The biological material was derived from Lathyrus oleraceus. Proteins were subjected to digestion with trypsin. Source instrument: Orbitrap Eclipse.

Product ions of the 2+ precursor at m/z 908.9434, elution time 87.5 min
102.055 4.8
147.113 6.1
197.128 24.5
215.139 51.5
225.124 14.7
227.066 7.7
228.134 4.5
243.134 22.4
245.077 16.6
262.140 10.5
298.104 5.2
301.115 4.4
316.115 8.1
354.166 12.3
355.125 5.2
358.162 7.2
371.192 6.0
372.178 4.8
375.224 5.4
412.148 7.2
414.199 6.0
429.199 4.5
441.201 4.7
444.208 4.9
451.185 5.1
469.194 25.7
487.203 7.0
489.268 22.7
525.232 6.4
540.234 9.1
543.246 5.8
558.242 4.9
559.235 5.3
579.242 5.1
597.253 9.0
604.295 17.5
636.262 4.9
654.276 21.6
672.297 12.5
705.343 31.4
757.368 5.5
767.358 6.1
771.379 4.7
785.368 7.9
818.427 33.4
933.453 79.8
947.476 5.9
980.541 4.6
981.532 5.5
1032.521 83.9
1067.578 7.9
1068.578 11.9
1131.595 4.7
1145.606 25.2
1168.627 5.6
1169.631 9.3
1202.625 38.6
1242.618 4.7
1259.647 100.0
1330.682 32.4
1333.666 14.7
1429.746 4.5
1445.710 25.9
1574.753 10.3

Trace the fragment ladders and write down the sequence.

Precursor m/z 908.9434 at 2+ works out to 1815.872 Da neutral mass.

We read the y series from the C-terminus, starting from water plus a proton (19.018):
y1 147.113: +128.095 = K
y2 262.140: +115.027 = D
y3 375.224: +113.084 = L/I
y4 489.268: +114.044 = N
y5 604.295: +115.027 = D
y6 705.343: +101.048 = T
y7 818.427: +113.084 = L/I
y8 933.453: +115.026 = D
y9 1032.521: +99.068 = V
y10 1145.606: +113.085 = L/I
y11 1202.625: +57.019 = G
y12 1259.647: +57.022 = G
y13 1330.682: +71.035 = A
y14 1445.710: +115.028 = D
y15 1574.753: +129.043 = E
Gap between the last y ion and the whole peptide (MH+): 242.13 = a mass that would fit E + L/I, or K + N

b ladder as read from the N-terminus, with a proton (1.007) as the base:
b2 243.134: +242.127 = a mass that would fit E + L/I, or K + N
b3 372.178: +129.044 = E
b4 487.203: +115.025 = D
b5 558.242: +71.039 = A
b(n) 785.368: +227.126 = a mass that would fit A + R, or L/I + N, or Q + V

Sequence with mass gaps: {242.127}EDAGGLVDLTDNLDK. L = Leu or Ile.

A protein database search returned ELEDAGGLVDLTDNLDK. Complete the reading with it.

The gap of 242.127 is EL, calculated 242.127.
Peptide mass: 1815.874 Da (calculated).

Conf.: confident, 99%
Ion assignments: 102.055 a1; 147.113 y1; 215.139 a2; 225.124 b2-18; 227.066 int. ED-18; 228.134 int. NL; 243.134 b2; 245.077 int. ED; 262.140 y2; 298.104 int. EDA-18; 301.115 int. DAGG; 316.115 int. EDA; 354.166 b3-18; 358.162 int. LED; 372.178 b3; 375.224 y3; 429.199 int. LEDA; 444.208 int. LTDN; 469.194 b4-18; 487.203 b4; 489.268 y4; 540.234 b5-18; 558.242 b5; 597.253 b6-18; 604.295 y5; 654.276 b7-18; 705.343 y6; 757.368 a8; 767.358 b8-18; 785.368 b8; 818.427 y7; 933.453 y8; 1032.521 y9; 1145.606 y10; 1202.625 y11; 1242.618 y12-17; 1259.647 y12; 1330.682 y13; 1445.710 y14; 1574.753 y15